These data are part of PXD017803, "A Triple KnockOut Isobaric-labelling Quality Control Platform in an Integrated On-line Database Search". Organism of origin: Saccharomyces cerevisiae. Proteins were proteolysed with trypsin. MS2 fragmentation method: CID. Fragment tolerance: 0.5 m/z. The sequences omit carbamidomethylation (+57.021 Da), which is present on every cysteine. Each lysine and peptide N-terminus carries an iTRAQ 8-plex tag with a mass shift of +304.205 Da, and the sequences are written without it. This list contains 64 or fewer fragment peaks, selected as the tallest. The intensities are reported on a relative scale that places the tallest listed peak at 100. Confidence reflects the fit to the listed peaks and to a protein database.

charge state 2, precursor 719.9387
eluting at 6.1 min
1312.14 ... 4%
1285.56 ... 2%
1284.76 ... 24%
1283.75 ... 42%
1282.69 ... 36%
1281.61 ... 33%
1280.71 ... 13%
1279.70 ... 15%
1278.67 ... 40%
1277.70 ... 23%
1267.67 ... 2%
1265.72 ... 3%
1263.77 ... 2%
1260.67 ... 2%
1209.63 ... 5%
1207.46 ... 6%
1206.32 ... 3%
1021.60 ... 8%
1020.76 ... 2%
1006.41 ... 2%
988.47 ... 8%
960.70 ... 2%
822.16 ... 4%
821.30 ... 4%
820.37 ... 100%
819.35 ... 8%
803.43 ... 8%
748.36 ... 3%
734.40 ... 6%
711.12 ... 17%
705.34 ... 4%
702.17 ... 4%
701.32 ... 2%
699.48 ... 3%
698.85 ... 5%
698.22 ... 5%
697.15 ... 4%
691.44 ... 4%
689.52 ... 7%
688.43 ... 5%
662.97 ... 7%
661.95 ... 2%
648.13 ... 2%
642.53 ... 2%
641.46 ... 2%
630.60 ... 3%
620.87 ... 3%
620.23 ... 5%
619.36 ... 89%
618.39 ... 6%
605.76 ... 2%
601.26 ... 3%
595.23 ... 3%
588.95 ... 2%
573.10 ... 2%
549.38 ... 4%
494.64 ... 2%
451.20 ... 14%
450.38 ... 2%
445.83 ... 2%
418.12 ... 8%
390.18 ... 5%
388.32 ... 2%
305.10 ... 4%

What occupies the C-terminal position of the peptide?
Lysine, written K.

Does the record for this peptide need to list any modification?
None.

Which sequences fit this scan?
IMRDPAK
Probability correct: 0.98

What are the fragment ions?
451.20: y(1)+; 619.36: y(3)+; 734.40: y(4)+; 1021.60: y(6)+; 418.12: b(1)+; 549.38: b(2)+; 705.34: b(3)+; 820.37: b(4)+; 988.47: b(6)+; 601.26: y(3)-H2O+; 688.43: b(3)-NH3+; 803.43: b(4)-NH3+; 390.18: a(1)+; 711.12: precursor-H2O++; 620.23: y(3)+ 13C; 821.30: b(4)+ 13C

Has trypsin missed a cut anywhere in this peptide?
The enzyme failed to cut after R3, giving a count of 1.